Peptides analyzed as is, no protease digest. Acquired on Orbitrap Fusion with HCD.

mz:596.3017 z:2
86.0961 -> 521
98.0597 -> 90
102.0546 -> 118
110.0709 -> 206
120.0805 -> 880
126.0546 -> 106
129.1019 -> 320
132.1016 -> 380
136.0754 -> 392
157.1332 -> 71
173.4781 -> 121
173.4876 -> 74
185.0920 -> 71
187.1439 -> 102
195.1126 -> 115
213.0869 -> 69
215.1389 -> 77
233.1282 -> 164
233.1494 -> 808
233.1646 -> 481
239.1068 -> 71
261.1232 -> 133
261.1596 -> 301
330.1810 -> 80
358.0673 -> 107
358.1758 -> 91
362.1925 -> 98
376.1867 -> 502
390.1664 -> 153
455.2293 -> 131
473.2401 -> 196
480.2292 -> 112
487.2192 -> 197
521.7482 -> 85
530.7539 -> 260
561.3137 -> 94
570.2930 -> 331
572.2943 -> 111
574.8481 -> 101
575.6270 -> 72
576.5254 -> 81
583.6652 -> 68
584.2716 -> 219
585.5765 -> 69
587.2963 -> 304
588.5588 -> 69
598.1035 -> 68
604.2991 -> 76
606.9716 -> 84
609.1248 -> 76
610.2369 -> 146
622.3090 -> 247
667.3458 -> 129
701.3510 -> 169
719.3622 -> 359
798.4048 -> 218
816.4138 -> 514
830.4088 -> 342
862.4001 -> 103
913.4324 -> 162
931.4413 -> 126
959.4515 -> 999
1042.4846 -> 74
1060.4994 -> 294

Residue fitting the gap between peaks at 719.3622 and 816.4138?
gap=97.0516; residue=proline (P); residue mass=97.0528

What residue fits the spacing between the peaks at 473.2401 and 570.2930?
Gap: 97.0529 | Match: proline (P) | Residue mass: 97.0528

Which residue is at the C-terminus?
L/I (leucine or isoleucine).

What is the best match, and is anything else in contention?
FLDPPPYETL - secure

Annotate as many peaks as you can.
86.0961 = imm. L/I | 102.0546 = imm. E | 120.0805 = imm. F | 132.1016 = y1 | 136.0754 = imm. Y | 185.0920 = int DP-CO | 195.1126 = int PP | 213.0869 = int DP | 215.1389 = y2-H2O | 233.1282 = int PY-CO | 233.1494 = y2 | 233.1646 = a2 | 261.1232 = int PY | 261.1596 = b2 | 358.1758 = b3-H2O | 362.1925 = y3 | 376.1867 = b3 | 390.1664 = int PYE | 455.2293 = b4-H2O | 473.2401 = b4 | 487.2192 = int PPYE | 570.2930 = b5 | 584.2716 = int PPPYE | 587.2963 = parent-H2O^2 | 604.2991 = y5-H2O | 622.3090 = y5 | 667.3458 = b6 | 701.3510 = y6-H2O | 719.3622 = y6 | 798.4048 = y7-H2O | 816.4138 = y7 | 830.4088 = b7 | 913.4324 = y8-H2O | 931.4413 = y8 | 959.4515 = b8 | 1042.4846 = b9-H2O | 1060.4994 = b9

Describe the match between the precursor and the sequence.
Against the calculated m/z of 596.3002, the error is +2.4 ppm.

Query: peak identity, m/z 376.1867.
Ion b3 is the peak at m/z 376.1867: the first 3 residues (FLD), charge 1+.

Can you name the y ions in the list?
y1, y2, y3, y5, y6, y7 and y8.

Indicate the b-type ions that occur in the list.
b2, b3, b4, b5, b6, b7, b8 and b9.